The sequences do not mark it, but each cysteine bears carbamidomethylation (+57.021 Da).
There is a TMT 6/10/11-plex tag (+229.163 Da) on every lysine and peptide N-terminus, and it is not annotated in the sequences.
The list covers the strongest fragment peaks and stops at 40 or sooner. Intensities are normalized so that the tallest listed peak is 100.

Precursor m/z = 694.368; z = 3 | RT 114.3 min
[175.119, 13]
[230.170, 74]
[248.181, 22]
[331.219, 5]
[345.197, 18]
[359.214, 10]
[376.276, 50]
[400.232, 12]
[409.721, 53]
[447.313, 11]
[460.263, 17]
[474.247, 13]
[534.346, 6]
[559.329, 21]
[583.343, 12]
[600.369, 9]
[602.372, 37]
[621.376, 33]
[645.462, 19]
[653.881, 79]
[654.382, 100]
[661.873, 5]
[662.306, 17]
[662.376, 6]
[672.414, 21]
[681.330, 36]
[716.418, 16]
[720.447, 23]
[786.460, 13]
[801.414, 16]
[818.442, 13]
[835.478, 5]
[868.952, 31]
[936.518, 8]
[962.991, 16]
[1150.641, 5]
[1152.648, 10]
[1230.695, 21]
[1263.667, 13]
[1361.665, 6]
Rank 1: DVRW(diox)PTETDVSSAK
Estimated confidence: fairly high
Formula: C84[13C]8H147N21[15N]2O31
Calculated mass: 2080.0842 Da
Bond coverage: 10 of 13
From protein: Microtubule-associated protein 4 (MAP4, P27816)
Protein positions: 319-332
Protein's organism: Homo sapiens
Measured neutral mass: 2080.082 Da
Order taken from the database: V2-R3, P5-E7
Matched peaks:
376.276	y(1)
447.313	y(2)
534.346	y(3)
621.376	y(4)
720.447	y(5)
835.478	y(6)
936.518	y(7)
1263.667	y(10)
868.952	y(13)^2
345.197	b(1)
600.369	b(3)
818.442	b(4)
409.721	b(4)^2
1361.665	b(9)
681.330	b(9)^2
583.343	b(3)-NH3
801.414	b(4)-NH3
474.247	int VRW(diox)
230.170	tag ion

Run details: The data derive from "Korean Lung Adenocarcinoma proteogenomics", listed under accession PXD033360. The sample was obtained from Homo sapiens. Experimental condition: material: lung tissue; clinical group: never-smoker lung adenocarcinoma without EGFR or ALK alteration; extract: tryptic peptides, high-pH reversed-phase fraction, global proteome; fraction: 8. Digestion of the proteins employed trypsin. Tandem mass spectra were obtained on Q Exactive by means of HCD fragmentation.